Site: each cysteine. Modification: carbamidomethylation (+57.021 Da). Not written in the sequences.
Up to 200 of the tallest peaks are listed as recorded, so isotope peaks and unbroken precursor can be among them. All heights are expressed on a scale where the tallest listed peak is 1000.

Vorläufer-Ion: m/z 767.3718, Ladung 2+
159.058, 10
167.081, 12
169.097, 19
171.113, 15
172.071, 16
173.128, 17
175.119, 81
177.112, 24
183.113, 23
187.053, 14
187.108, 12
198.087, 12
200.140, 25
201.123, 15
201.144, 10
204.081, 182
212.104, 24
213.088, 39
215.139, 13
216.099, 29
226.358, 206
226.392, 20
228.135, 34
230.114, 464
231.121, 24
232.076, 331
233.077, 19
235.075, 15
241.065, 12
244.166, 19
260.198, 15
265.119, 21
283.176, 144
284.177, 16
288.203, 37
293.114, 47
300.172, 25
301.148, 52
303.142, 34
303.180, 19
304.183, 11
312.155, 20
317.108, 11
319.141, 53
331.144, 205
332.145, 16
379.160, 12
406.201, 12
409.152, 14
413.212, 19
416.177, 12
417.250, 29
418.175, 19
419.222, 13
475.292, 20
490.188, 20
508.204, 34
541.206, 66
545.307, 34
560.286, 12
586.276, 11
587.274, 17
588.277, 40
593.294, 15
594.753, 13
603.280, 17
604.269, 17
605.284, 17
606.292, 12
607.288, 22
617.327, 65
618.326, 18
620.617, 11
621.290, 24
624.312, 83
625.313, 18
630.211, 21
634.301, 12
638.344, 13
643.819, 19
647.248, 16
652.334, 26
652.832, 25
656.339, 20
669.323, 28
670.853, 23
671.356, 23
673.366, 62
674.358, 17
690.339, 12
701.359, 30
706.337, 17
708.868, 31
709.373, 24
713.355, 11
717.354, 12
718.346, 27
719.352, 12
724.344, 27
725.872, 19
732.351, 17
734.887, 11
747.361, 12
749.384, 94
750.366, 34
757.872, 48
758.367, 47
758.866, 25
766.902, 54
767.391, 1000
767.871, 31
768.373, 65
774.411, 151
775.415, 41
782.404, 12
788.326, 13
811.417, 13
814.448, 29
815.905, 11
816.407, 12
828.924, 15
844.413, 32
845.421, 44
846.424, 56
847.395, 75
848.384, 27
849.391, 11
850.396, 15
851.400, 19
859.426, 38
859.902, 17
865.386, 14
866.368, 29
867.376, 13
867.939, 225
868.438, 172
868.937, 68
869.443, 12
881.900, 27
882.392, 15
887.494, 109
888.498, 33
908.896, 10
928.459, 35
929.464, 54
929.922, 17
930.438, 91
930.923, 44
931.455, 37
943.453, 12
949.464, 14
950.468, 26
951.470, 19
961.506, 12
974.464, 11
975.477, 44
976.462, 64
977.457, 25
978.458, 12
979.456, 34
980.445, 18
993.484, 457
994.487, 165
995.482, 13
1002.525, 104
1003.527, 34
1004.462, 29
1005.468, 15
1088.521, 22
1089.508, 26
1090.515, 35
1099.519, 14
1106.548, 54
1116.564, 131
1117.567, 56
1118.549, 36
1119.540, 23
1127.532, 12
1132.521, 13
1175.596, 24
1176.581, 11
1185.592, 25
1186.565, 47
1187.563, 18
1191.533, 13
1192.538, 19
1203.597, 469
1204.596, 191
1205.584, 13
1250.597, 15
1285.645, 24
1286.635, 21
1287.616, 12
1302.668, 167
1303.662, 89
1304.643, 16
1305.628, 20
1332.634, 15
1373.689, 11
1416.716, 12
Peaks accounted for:
y1	175.119
y2	288.203
y3	417.250
y4	545.307
y5	673.366
y6	774.411
y7	887.494
y8	1002.525
y9	1116.564
y10	1203.597
y11	1302.668
b2	232.076
b3	331.144
b4	418.175
b6	647.248
y5-NH3	656.339
y10-H2O	1185.592
y10-NH3	1186.565
y10-H2O++	593.294
y11-NH3	1285.645
a2	204.081
int. SND	317.108
int. VSND	416.177
b2 iso1	233.077
b3 iso1	332.145
y6 iso1	775.415
y7 iso1	888.498
y8 iso1	1003.527
y9 iso1	1117.567
y10-NH3 iso1	1187.563
y10 iso1	1204.596
y11 iso1	1303.662
Plausible peptides:
1. CAVSNDLTQQEIR (99%)
PTMs: only the fixed ones
Monoisotopic mass: 1532.7253 Da
Explained intensity: 29%
Cleavages seen: 11 of 12
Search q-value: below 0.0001
From protein: Kinase suppressor of Ras 1 (KSR1, Q8IVT5)
Protein positions: 62-74
Observed mass: 1532.729 Da

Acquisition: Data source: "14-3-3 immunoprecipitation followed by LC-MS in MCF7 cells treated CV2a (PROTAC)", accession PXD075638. Organism(s): Homo sapiens. Conditions of this sample: strain: MCF7; material: cells; extract: pan-14-3-3 immunoprecipitation. Protease for the digest: trypsin. How were the spectra acquired? On Orbitrap Exploris 480, using HCD.